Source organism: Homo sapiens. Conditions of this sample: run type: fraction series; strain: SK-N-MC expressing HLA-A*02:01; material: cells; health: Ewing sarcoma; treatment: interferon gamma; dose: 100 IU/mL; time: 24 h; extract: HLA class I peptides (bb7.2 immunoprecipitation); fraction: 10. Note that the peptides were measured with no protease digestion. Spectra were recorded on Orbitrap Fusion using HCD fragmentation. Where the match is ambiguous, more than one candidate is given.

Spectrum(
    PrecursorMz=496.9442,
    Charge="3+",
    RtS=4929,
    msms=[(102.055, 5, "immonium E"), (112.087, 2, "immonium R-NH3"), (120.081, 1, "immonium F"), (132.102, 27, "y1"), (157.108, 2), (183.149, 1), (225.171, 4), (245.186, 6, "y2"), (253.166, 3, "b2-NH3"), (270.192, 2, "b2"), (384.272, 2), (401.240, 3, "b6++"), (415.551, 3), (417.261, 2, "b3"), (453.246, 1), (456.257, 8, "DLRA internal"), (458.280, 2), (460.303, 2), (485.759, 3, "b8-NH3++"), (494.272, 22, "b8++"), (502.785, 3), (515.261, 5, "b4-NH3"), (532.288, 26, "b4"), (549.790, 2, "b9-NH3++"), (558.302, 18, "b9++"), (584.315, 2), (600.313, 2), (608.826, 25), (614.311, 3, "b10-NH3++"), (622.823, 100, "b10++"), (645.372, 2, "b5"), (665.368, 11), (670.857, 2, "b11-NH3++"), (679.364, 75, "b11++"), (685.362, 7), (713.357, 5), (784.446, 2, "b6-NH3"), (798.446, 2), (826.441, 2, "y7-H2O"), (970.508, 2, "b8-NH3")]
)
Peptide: RLFDLRADQELL (confidence 70%) / RLFDLRADQELI (confidence 30%)
Leucine and isoleucine cannot be told apart here.